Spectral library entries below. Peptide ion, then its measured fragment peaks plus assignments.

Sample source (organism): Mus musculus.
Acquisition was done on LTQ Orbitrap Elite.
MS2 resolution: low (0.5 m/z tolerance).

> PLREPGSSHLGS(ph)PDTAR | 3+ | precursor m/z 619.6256
347.24 25 y(3)
455.43 8
458.17 10
467.30 37
468.19 19
472.61 40
481.39 89 b(9)++
490.08 8
496.38 19 b(4)
506.16 17
507.15 10
513.26 15
528.96 14
532.84 15
536.19 12
538.17 100 b(10)++ or b(15)+++
540.31 8
541.31 14 y(5)-H2O
544.05 18
548.50 30
552.66 18
553.57 9
554.35 53
555.51 13
556.34 15
557.34 11
558.17 13
559.27 65 y(5)
560.42 82
561.98 72 b(16)+++
574.77 9
575.41 36 b(5)-H2O
577.01 19
578.55 17
580.08 11
605.50 8
607.07 10
607.92 42
610.40 83
628.37 8 y(6)-H3PO4
632.66 19
649.70 8
681.39 9 y(13)++
685.30 53 y(7)-H3PO4
686.32 19 y(7)-H3PO4 M+1
698.30 9 b(13)++
707.09 39 b(14)-H3PO4++
719.49 14
720.51 8
737.29 9
756.01 19 b(14)++
783.32 26 y(7)
784.28 11 y(7) M+1
793.49 8
798.34 26
799.34 12
802.37 13
803.17 15
806.32 16
824.36 15 b(8) or y(15)++
851.76 18
878.37 8
896.33 9 y(8)
909.46 11
Reliability: 99%

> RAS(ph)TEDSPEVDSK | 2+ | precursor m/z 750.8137
234.06 11 y(2)
297.19 4 b(3)-H3PO4
349.14 7 y(3)
448.21 10 y(4)
527.21 4 b(5)-H3PO4
625.23 7 b(5)
626.22 4
635.28 5
636.29 4
638.23 5
642.19 36 b(6)-H3PO4
643.41 14
657.10 4
660.18 5
666.23 11
671.05 4
672.01 4
673.08 4
674.32 17 y(6)
675.37 8 y(6) M+1
676.54 3
678.40 8
679.64 13
681.47 4
683.04 4
684.16 28
685.45 7
686.22 5
687.06 8
690.13 4
691.92 18
692.94 100
694.08 4
706.24 10
707.34 7
711.05 5
729.23 5 b(7)-H3PO4
736.62 4
738.52 12
739.53 3
740.27 26 b(6)
741.60 53 prec-H2O++
761.26 32 y(7)
762.24 12 y(7) M+1
809.26 5 b(7)-H2O
827.24 7 b(7)
876.29 5 y(8)
891.39 4
955.33 17 b(9)-H3PO4
956.28 6 b(9)-H3PO4 M+1
1053.27 5 b(9)
1054.38 11 b(10)-H3PO4
1055.38 4 b(10)-H3PO4 M+1
1106.38 8 y(10)
1107.38 4 y(10) M+1
1152.36 10 b(10)
1169.39 32 b(11)-H3PO4
1170.38 17 b(11)-H3PO4 M+1
1256.33 6
1257.44 4
1267.37 15 b(11)
1268.35 7 b(11) M+1
1273.33 5 y(11)
1274.53 5 y(11) M+1
Reliability: 90%
Lower-ranked matches: RAST(ph)EDSPEVDSK 10%

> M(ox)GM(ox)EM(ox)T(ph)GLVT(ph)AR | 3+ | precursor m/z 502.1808
246.21 14 y(2)
330.12 4
383.61 6
395.59 9
417.77 4
419.70 11
420.63 14
423.96 8
426.41 8
427.75 6
429.64 7
430.45 10
431.31 8
432.30 9
434.61 11
436.80 20
438.28 10
439.52 4
441.95 18
443.06 5
444.00 31
446.07 8
457.24 5
458.01 61
459.80 25
461.41 6
462.65 7
463.59 14
487.50 55
489.35 9
490.53 100 b(8)++
492.06 27
493.16 25
496.04 13
528.37 7
531.46 7
534.58 4
537.37 5
548.97 4
552.21 5
557.06 4
558.14 7
563.80 6
568.27 4
569.99 22
572.87 14
576.98 9
598.58 5
600.81 4
607.63 10
612.86 5
620.88 7
621.72 52
630.38 49 b(10)++
631.63 7
638.90 5
644.32 17
645.20 7
657.09 4
671.29 7
673.32 5
675.07 8
680.08 8
694.94 5
Reliability: 98%